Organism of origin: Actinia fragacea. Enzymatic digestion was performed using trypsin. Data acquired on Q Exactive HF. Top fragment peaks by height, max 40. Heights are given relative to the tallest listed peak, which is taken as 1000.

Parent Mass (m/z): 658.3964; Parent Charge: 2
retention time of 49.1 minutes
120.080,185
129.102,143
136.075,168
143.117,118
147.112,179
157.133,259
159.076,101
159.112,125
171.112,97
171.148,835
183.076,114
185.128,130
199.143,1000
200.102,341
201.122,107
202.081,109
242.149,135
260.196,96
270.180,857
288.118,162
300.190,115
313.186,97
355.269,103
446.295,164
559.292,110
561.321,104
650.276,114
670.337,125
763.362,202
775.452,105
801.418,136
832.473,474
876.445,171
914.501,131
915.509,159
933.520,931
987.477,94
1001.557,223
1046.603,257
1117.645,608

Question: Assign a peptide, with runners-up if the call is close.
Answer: VVAITGTIDTVVK, 0.99

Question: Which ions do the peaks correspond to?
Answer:
199.143 → b2
933.520 → y9
270.180 → b3
171.148 → a2
1117.645 → y11
832.473 → y8
157.133 → int(AI-CO)
1046.603 → y10
147.112 → y1
446.295 → y4
915.509 → y9-H2O
129.102 → y1-H2O
185.128 → int(AI)
143.117 → int(VA-CO)
300.190 → int(TVV)
201.122 → int(TV)
775.452 → y7
561.321 → y5
159.076 → int(TG)
171.112 → int(VA)

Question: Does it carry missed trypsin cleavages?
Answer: None present.

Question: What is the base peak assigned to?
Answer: m/z 199.143 is assigned as b2, that is, the first 2 residues (VV), charge 1+.